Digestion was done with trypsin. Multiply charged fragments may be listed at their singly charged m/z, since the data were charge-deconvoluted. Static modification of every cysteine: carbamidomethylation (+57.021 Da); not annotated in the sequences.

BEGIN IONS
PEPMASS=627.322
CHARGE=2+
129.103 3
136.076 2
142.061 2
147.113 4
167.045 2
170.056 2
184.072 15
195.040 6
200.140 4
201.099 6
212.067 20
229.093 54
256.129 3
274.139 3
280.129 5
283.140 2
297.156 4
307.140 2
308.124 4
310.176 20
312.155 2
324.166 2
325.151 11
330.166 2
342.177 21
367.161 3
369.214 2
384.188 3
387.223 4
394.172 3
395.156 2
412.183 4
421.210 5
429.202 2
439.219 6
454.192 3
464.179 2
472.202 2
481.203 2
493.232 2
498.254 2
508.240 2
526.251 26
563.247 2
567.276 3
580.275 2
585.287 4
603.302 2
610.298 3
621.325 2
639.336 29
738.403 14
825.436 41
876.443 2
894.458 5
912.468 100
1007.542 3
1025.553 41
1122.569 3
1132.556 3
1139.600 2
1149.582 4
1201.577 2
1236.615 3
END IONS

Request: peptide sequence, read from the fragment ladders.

Precursor record: m/z 627.322 | charge 2+ | neutral mass 1252.629 Da.

Reading from the C-terminal end, the y series starts at water plus a proton (19.018):
y1 147.113: +128.095 = K
y2 310.176: +163.063 = Y
y3 439.219: +129.043 = E
y4 526.251: +87.032 = S
y5 639.336: +113.085 = L/I
y6 738.403: +99.067 = V
y7 825.436: +87.033 = S
y8 912.468: +87.032 = S
y9 1025.553: +113.085 = L/I
y10 1139.600: +114.047 = N
From the last y ion to the intact peptide (MH+): 114.04 = N

Reading the b ions from the N-terminus, with a proton (1.007) as the start:
b2 229.093: +228.086 = a gap consistent with M + P, or N + N
b3 342.177: +113.084 = L/I

The matched peptide reads NNLSSVLSEYK and has a calculated mass of 1252.630 Da. These steps cannot tell L from I.

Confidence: 0.99
Explained peaks:
y1	147.113
y2	310.176
y3	439.219
y4	526.251
y5	639.336
y6	738.403
y7	825.436
y8	912.468
y9	1025.553
y10	1139.600
b2	229.093
b3	342.177
y1-H2O	129.103
y3-H2O	421.210
y4-H2O	508.240
y5-H2O	621.325
y8-H2O	894.458
y9-H2O	1007.542
y10-NH3	1122.569
b2-NH3	212.067
b3-H2O	324.166
b3-NH3	325.151
b4-NH3	412.183
a2	201.099
internal SSV-H2O	256.129
internal SSV	274.139
internal LSE-H2O	312.155
internal LSE	330.166
internal LSSV	387.223
internal LSEY	493.232
Y immonium	136.076